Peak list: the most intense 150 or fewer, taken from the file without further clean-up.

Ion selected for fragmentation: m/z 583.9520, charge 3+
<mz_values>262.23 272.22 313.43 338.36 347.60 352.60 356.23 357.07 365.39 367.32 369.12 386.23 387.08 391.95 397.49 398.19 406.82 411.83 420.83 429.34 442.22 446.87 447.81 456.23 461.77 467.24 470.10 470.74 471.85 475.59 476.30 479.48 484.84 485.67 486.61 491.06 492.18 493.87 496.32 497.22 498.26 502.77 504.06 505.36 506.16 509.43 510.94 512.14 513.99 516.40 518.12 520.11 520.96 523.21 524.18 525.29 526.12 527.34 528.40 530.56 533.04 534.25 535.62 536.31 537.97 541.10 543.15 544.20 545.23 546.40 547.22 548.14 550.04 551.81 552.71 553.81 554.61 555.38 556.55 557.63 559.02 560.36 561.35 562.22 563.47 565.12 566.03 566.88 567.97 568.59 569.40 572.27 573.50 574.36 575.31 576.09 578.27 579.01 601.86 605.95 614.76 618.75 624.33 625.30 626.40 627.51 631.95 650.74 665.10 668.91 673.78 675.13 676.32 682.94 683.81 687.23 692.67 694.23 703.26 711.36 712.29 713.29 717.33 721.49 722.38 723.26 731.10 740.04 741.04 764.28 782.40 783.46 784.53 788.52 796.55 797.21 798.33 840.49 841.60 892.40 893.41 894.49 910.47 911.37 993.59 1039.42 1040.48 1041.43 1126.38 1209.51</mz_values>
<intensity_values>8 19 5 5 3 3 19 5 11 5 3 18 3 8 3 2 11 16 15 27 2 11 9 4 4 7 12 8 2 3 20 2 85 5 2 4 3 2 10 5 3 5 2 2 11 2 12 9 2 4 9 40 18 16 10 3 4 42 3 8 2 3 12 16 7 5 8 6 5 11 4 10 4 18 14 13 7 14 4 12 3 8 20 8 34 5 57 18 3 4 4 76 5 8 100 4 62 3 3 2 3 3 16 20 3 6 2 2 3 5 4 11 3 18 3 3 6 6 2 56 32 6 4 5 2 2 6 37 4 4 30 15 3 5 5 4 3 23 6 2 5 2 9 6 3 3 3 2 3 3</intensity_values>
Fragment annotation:
484.84,b6^2+
578.27,precursor-H2O^3+
711.36,y6
520.11,y9^2+ or b7^2+
740.04,b11^2+
563.47,y10^2+
782.40,y7
840.49,b5
625.30,b3
272.22,y2
356.23,y6^2+
386.23,y3
682.94,b10^2+
624.33,y5
523.21,y4
783.46,y7 M+1
420.83,b5^2+
446.87,y8-H2O^2+
496.32,b2
910.47,y8
911.37,y8 M+1
841.60,b5 M+1
367.32,b1
626.40,b3 M+1
387.08,y3 M+1
1039.42,b7
Candidates, best first: {"[TMT6plex]-HEESQQASTHNPR": "firm, 99%"}
Formula: C68[13C]4H113N24[15N]O26
Calculated mass: 1748.8393 Da
Error: -2.9 ppm
Explained intensity: 36%
Cleavages seen: 10 of 12
Precursor neutral mass: 1748.834 Da

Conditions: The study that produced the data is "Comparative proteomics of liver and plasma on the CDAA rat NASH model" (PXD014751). In terms of species, the sample is from Rattus norvegicus. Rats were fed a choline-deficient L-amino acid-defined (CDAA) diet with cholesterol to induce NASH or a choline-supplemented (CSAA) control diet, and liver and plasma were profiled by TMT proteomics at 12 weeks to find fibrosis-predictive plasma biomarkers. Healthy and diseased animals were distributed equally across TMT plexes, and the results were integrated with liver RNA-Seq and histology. Experimental condition: strain: Han Wistar (RjHan:WI); time: 12 weeks on diet; diet: CDAA and CSAA animals mixed in one TMT plex. The proteins were cleaved with trypsin. Fragmentation: CID; instrument: Orbitrap Fusion Lumos. Fragment m/z values are accurate only to about 0.5.